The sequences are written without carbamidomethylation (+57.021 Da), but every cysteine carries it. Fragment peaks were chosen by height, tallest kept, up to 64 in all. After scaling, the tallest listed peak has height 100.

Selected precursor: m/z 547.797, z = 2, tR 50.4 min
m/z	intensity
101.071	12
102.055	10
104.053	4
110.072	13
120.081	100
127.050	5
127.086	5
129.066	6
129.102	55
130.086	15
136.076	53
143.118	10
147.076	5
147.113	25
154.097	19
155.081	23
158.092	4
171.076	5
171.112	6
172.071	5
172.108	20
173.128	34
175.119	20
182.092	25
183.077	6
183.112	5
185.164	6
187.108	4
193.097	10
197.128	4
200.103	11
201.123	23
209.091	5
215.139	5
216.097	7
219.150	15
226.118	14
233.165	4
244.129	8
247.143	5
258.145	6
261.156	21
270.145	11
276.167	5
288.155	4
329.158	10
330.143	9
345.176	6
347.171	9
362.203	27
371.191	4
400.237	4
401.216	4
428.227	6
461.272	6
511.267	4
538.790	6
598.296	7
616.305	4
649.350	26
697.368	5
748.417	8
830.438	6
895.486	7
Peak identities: {"y1": 147.113, "y2": 261.156, "y3": 362.203, "y4": 461.272, "y6": 649.350, "y7": 748.417, "y8": 895.486, "b2": 200.103, "b3": 347.171, "y1-H2O": 129.102, "y1-NH3": 130.086, "y2-NH3": 244.129, "y3-NH3": 345.176, "b2-H2O": 182.092, "b2-NH3": 183.077, "b3-H2O": 329.158, "b3-NH3": 330.143, "b4-H2O": 428.227, "b6-H2O": 616.305, "a1": 101.071, "a2": 172.108, "p-H2O²⁺": 538.790, "int. VT-CO": 173.128, "int. VT-H2O": 183.112, "int. SV": 187.108, "int. VT": 201.123, "int. TN": 216.097, "int. FV-CO": 219.150, "int. FV": 247.143, "int. VTS-H2O": 270.145, "int. VTS": 288.155, "F immonium": 120.081}
Suggested sequence: QAFVTSVTNK
Match confidence: 99%
Alternative assignments: -
Mods: none
Elemental formula: C48H79N13O16
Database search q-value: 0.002
Peptide ends: one end was not made by the enzyme
Residues whose order the peaks leave open: Q1-A2, T5-S6

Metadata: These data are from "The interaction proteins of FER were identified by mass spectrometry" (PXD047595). The sample under study is from Arabidopsis thaliana. The protease here was trypsin. Setup: Q Exactive Plus, HCD.